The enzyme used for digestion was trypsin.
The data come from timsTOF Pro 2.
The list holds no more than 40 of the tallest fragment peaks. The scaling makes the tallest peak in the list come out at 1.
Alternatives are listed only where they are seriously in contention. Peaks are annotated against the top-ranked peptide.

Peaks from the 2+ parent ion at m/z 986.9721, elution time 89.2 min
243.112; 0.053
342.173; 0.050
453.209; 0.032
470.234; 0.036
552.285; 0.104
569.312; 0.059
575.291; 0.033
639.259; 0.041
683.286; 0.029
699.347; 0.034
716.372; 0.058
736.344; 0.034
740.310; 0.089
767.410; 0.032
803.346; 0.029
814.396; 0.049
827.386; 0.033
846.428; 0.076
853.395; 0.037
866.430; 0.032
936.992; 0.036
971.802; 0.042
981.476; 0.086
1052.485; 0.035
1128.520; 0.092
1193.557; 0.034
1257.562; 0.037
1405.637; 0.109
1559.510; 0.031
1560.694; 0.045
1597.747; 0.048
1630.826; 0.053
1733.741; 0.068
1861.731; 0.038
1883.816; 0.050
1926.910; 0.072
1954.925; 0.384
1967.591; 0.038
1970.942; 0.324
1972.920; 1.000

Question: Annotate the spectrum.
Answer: 639.26 is y5+; 740.31 is y6+; 853.40 is y7+; 1128.52 is y9+; 1257.56 is y10+; 243.11 is b2+; 342.17 is b3+; 470.23 is b4+; 716.37 is b6+; 1193.56 is y10-CH4SO+; 453.21 is b4-NH3+; 699.35 is b6-NH3+; 1972.92 is precursor+

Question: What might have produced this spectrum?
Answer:
#1 QNVQVFEFQLTSEEM(ox)K (confidence 99%)

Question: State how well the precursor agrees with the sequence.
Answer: m/z calculated: 986.9697. Resulting error: +2.5 ppm.